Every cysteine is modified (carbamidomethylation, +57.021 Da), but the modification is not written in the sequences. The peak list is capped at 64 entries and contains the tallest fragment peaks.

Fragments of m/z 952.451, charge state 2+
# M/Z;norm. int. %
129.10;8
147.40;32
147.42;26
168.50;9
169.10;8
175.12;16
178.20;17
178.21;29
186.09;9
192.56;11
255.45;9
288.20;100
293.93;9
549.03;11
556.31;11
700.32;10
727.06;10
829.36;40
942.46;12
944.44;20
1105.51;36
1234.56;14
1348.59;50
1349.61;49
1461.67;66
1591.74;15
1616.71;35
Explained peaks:
* 175.12 = y1
* 288.20 = y2
* 700.32 = y5
* 829.36 = y6
* 942.46 = y7
* 1105.51 = y8
* 1234.56 = y9
* 1348.59 = y10
* 1461.67 = y11
* 556.31 = b5
* 1616.71 = b13
* 169.10 = b2-NH3
* 944.44 = b8-H2O
* 186.09 = int. GQ
Candidates, best first:
1) KGQEINEYIECHDIR, almost certain
Modifications: only the fixed ones | Monoisotopic mass: 1902.8894 Da | Explained intensity: 65% | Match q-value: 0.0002 | Protein match: Prefoldin subunit 2 (LOC113505915, A0A7E5WVM7) | Location: 103-117 | Species: Trichoplusia ni | Observed mass: 1902.887 Da

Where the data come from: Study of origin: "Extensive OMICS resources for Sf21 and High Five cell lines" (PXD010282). Species listed for the study: Spodoptera frugiperda and Trichoplusia ni. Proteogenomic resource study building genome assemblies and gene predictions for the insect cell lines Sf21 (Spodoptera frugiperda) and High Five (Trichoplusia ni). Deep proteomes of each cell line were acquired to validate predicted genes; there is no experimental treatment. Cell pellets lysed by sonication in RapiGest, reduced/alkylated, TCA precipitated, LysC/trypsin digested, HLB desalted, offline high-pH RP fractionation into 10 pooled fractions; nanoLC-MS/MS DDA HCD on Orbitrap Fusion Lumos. The sample: strain: High Five; material: cells; extract: tryptic peptides, high pH reversed-phase prefractionated; method: MaxQuant Andromeda peak list, HCD FTMS. Enzyme: trypsin. Where isotope peaks gave a fragment's charge, it was converted to its singly charged m/z.